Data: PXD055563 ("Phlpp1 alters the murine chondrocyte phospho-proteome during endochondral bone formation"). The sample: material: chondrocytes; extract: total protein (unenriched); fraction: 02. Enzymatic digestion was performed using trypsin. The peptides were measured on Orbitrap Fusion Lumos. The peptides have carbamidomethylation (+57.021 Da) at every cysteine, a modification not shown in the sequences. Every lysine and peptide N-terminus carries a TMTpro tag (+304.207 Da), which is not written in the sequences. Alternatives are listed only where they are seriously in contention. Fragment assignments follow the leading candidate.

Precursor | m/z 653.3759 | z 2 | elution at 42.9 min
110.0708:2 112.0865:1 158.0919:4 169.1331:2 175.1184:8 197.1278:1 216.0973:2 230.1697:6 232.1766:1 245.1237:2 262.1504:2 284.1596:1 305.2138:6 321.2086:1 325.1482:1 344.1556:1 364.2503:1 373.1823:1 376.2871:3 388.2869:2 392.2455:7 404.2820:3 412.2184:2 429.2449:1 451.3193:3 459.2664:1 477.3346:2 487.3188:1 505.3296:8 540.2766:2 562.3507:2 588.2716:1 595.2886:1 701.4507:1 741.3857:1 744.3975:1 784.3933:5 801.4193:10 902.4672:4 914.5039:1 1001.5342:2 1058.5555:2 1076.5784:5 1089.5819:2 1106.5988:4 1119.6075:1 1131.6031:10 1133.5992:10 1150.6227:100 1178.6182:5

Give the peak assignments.
175.1184,y1
262.1504,y2
801.4193,y7
914.5039,y8
392.2455,b1
505.3296,b2
701.4507,b4
158.0919,y1-NH3
245.1237,y2-NH3
373.1823,y3-NH3
588.2716,y5-NH3
784.3933,y7-NH3
487.3188,b2-H2O
364.2503,a1
477.3346,a2
284.1596,int PVS
344.1556,int SQQ
412.2184,int PVSQ
540.2766,int PVSQQ
112.0865,immonium R-NH3
305.2138,cleaved tag

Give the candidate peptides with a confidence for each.
SIPVSQQSR
Confidence in the match: 99%
Lower-ranked matches: nothing close